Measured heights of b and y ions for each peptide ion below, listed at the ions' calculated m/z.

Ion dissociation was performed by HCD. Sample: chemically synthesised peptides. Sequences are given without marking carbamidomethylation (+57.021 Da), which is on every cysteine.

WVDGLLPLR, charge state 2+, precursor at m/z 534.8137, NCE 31
175.119   0.03 <y1>
286.155   0.13 <b2>
385.256   0.16 <y3>
401.182   0.02 <b3>
458.203   0.02 <b4>
498.340   0.16 <y4>
571.287   0.01 <b5>
611.424   0.05 <y5>
668.445   0.30 <y6>
783.472   1.00 <y7>
882.541   0.23 <y8>

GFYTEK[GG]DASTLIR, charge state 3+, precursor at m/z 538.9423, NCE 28
175.119   0.29 <y1>
205.097   0.36 <b2>
288.203   0.20 <y2>
368.160   0.08 <b3>
401.287   0.33 <y3>
469.208   0.09 <b4>
502.335   0.45 <y4>
509.288   0.29 <y8^2>
573.809   0.17 <y9^2>
589.367   0.68 <y5>
624.333   0.52 <y10^2>
660.404   0.37 <y6>
705.865   1.00 <y11^2>
775.431   0.40 <y7>
955.416   0.09 <b7>
1017.569   0.16 <y8>

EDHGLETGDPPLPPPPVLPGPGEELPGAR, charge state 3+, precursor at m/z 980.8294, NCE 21
175.119   0.01 <y1>
400.230   0.02 <y4>
463.241   0.01 <y9^2>
526.220   0.02 <b10^2>
540.278   0.25 <y11^2>
574.746   0.02 <b11^2>
596.820   0.05 <y12^2>
631.288   0.04 <b12^2>
679.815   0.06 <b13^2>
728.341   0.02 <b14^2>
743.407   0.07 <y15^2>
776.868   0.03 <b15^2>
791.933   0.10 <y16^2>
840.459   1.00 <y17^2>
874.928   0.04 <b17^2>
925.474   0.02 <y9>
931.470   0.06 <b18^2>
954.380   0.16 <b9>
994.054   0.07 <y20^2>
1008.507   0.01 <b20^2>
1051.433   0.01 <b10>
1079.548   0.18 <y11>
1192.632   0.02 <y12>
1251.666   0.02 <y25^2>
1261.570   0.38 <b12>
1358.622   0.04 <b13>
1388.753   0.02 <y14>
1485.806   0.03 <y15>
1582.859   0.04 <y16>
1679.911   0.01 <y17>
1861.933   0.02 <b18>

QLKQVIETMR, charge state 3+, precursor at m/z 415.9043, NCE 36
175.119   0.73 <y1>
242.150   0.10 <b2>
306.159   0.14 <y2>
370.245   0.06 <b3>
407.207   0.48 <y3>
498.303   0.09 <b4>
536.250   1.00 <y4>
597.372   0.06 <b5>
649.334   0.31 <y5>
748.402   0.04 <y6>

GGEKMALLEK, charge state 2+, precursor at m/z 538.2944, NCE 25
115.050   0.03 <b2>
147.113   0.80 <y1>
276.155   0.48 <y2>
372.188   0.11 <b4>
389.239   0.27 <y3>
416.752   0.41 <y7^2>
481.273   0.26 <y8^2>
502.324   0.10 <y4>
503.228   0.18 <b5>
509.784   0.23 <y9^2>
573.361   0.48 <y5>
574.265   0.11 <b6>
687.349   0.46 <b7>
704.401   1.00 <y6>
800.433   0.73 <b8>
832.496   0.42 <y7>
929.476   0.80 <b9>

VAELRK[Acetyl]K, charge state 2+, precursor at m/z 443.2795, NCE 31
147.113   0.71 <y1>
171.113   0.13 <b2>
300.155   0.04 <b3>
317.218   0.49 <y2>
370.227   0.10 <b6^2>
393.745   0.13 <y6^2>
569.341   0.79 <b5>
715.446   0.18 <y5>
739.446   1.00 <b6>
786.483   0.10 <y6>

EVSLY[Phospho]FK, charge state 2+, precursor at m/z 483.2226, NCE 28
147.113   0.16 <y1>
229.118   0.09 <b2>
294.181   0.23 <y2>
325.651   0.05 <y4^2>
369.167   0.10 <y5^2>
537.211   0.87 <y3>
650.295   0.27 <y4>
737.327   1.00 <y5>

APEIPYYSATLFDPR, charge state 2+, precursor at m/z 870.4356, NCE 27
169.097   0.07 <b2>
175.119   0.01 <y1>
272.172   1.00 <y2>
298.140   0.61 <b3>
387.199   0.01 <y3>
411.224   0.41 <b4>
508.277   0.02 <b5>
534.267   0.02 <y4>
647.351   0.02 <y5>
665.327   0.13 <y11^2>
671.340   0.02 <b6>
721.869   0.04 <y12^2>
748.399   0.03 <y6>
819.436   0.03 <y7>
834.403   0.04 <b7>
834.917   0.03 <y14^2>
906.468   0.08 <y8>
921.435   0.01 <b8>
1069.531   0.05 <y9>
1206.604   0.01 <b11>
1232.595   0.04 <y10>
1329.647   0.90 <y11>
1442.731   0.02 <y12>
1468.699   0.12 <b13>
1571.774   0.02 <y13>

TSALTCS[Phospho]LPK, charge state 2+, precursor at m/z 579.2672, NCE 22
147.113   0.26 <y1>
189.087   0.48 <b2>
244.166   0.42 <y2>
260.124   0.43 <b3>
373.208   0.26 <b4>
393.167   0.07 <y6^2>
474.256   0.11 <b5>
485.227   0.33 <y8^2>
524.248   0.11 <y4>
528.743   0.17 <y9^2>
684.279   0.22 <y5>
785.326   1.00 <y6>
898.410   0.68 <y7>
969.448   0.83 <y8>